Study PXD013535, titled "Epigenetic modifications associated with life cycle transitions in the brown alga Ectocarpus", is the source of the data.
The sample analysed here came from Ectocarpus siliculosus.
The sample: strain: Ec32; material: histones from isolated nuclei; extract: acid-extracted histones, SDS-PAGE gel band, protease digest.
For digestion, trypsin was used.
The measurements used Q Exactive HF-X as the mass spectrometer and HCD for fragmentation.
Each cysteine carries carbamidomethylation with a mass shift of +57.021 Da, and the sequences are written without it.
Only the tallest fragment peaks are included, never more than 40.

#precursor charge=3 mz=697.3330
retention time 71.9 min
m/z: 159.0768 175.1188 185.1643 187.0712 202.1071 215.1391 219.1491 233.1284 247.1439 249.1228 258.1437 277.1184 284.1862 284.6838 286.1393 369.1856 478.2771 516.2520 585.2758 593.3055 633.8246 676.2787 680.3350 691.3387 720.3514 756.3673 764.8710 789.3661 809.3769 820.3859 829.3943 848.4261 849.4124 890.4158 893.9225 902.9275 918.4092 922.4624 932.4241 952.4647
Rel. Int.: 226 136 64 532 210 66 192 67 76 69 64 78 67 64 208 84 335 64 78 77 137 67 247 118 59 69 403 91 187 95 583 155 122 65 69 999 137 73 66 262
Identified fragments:
y1 175.1188
y4 478.2771
y5 593.3055
y6 680.3350
y7 809.3769
y8 922.4624
y11 2+ 633.8246
y12 2+ 691.3387
y13 2+ 764.8710
y14 2+ 829.3943
y15 2+ 902.9275
y16 2+ 952.4647
b2 187.0712
b3 286.1393
y14-H2O 2+ 820.3859
y15-H2O 2+ 893.9225
a2 159.0768
a3 258.1437
int(VF-CO) 219.1491
int(VF) 247.1439
int(FE-CO) 249.1228
int(FE) 277.1184
Proposed peptide: GEVFEFDRTSLESDGVFR
Match probability: 0.99
Next best: none
PTMs: none
Calculated monoisotopic mass: 2088.9752 Da
Share of listed intensity explained: 76%
Organism: Ectocarpus siliculosus
Specificity: one end was not made by the enzyme